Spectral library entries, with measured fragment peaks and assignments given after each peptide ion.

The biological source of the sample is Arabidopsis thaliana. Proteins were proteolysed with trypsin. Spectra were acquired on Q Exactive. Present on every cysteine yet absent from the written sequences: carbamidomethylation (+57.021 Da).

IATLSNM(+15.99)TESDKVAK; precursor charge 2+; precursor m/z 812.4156
129.102	61	y1-H2O
157.133	47	a2
175.119	52	?
178.053	238	?
185.128	92	b2
187.145	67	?
210.025	294	?
218.150	76	y2
268.165	163	b3-H2O
286.175	207	b3
613.289	89	y11^2
720.357	54	y13^2
755.874	62	y14^2
777.389	999	?
780.417	184	precursor-CH4SO^2
794.384	210	?
803.411	56	precursor-H2O^2
877.470	78	y8
1138.559	63	?
1161.571	70	y11-CH4SO
1225.568	210	y11
Confidence: secure, 99%